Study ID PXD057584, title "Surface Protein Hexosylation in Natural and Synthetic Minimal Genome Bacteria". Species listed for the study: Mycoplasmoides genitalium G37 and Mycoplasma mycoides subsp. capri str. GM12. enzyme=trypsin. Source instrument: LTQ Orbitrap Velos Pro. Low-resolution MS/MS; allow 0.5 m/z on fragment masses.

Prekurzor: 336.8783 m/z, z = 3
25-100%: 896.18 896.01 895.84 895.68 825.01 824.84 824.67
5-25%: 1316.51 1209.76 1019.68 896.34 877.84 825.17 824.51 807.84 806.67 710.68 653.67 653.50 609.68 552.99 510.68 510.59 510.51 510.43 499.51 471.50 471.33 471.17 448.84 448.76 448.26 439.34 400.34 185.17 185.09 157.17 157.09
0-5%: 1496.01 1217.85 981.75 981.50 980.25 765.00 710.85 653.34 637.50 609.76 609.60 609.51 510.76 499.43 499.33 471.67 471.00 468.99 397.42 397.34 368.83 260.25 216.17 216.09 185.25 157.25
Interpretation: IANTVIHIK 0.99
Modified residues: none | Molecular formula: C46H81N13O12 | Monoisotopic mass: 1007.6128 Da | Error: +0.3 ppm | Intensity explained: 33% | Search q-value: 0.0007
Peaks accounted for: a2 at 157.17 | b2 at 185.09 | y2 at 260.25 | y3 at 397.42 | b4 at 400.34 | y8 2+ at 448.76 | b5 at 499.51 | y4 at 510.51 | y5 at 609.68 | y6 at 710.68 | y7-H2O at 806.67 | y7-H2O 13C at 807.84 | y7 at 824.84 | y8 at 895.84